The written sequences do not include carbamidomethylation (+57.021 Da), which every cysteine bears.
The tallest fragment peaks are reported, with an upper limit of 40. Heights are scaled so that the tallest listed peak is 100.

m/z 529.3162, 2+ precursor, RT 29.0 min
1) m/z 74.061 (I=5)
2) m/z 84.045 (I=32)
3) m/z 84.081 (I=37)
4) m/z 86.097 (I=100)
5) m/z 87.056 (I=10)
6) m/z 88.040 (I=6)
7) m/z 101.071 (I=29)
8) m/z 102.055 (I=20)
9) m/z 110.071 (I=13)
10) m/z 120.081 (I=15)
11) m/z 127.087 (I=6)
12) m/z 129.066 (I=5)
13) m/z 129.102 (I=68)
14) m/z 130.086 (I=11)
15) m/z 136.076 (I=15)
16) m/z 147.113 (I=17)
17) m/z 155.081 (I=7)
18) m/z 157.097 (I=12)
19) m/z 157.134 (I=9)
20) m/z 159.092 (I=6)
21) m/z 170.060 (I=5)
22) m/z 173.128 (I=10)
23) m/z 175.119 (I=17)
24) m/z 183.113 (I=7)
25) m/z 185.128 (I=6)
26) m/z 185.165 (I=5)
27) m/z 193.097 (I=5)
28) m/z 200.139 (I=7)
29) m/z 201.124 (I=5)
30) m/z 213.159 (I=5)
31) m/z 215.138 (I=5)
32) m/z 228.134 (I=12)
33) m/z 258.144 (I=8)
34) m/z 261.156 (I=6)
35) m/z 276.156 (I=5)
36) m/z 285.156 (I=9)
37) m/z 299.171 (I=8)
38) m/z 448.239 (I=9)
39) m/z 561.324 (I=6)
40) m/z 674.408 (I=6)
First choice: GVQVILTAEK 99%
Modified residues: none
Formula: C47H84N12O15
Measured neutral mass: 1056.618 Da
Identified fragments: 86.097 immonium L/I, 129.102 a2+, 84.081 immonium K-NH3, 84.045 immonium E-H2O, 101.071 immonium Q, 102.055 immonium E, 147.113 y1+, 157.097 b2+, 228.134 int. VQ, 130.086 y1-NH3+, 448.239 y4+, 285.156 b3+, 258.144 y2-H2O+, 200.139 int. VQ-CO, 561.324 y5+, 674.408 y6+, 276.156 y2+, 215.138 int. LT, 213.159 int. VI, 74.061 immonium T, 185.165 int. VI-CO

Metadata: The digest was prepared with trypsin. Fragmentation by HCD.